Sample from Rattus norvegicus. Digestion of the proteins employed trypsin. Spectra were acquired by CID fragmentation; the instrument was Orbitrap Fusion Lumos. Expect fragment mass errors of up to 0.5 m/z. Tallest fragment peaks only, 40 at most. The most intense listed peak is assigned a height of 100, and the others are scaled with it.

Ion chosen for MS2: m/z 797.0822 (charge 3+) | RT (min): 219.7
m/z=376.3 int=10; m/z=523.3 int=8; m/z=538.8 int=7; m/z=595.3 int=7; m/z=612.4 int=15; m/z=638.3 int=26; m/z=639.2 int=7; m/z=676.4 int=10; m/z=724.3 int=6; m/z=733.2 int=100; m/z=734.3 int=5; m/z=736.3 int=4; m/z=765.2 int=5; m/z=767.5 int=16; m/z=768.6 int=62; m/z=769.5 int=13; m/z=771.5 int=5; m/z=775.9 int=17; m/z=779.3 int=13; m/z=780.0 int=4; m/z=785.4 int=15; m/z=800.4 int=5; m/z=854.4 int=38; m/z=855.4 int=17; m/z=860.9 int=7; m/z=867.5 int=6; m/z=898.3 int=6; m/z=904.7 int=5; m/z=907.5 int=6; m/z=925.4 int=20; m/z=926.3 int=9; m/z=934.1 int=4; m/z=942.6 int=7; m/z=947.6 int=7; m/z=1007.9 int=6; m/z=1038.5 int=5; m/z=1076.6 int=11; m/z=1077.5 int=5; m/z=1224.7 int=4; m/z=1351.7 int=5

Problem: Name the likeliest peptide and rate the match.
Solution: (tmt)-ELTQVFEFQLASEDM(ox)K(tmt)
Certainty: very high

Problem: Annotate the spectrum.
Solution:
| m/z | ion |
|---|---|
| 733.2 | b10^2 |
| 768.6 | b11^2 |
| 854.4 | y5 |
| 638.3 | y3 |
| 925.4 | y6 |
| 855.4 | y5 13C |
| 767.5 | y4 |
| 612.4 | b8^2 |
| 1076.6 | b7 |
| 376.3 | y1 |
| 676.4 | b9^2 |
| 926.3 | y6 13C |
| 523.3 | y2 |
| 639.2 | y3 13C |
| 947.6 | b6 |
| 538.8 | b7^2 |
| 907.5 | y6-H2O |
| 867.5 | b13-H2O^2 |
| 1077.5 | b7 13C |
| 1038.5 | y7 |
| 1351.7 | b9 |
| 800.4 | b5 |
| 934.1 | b14^2 |

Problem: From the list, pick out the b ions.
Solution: b5, b6, b7, b8, b9, b10, b11 and b14.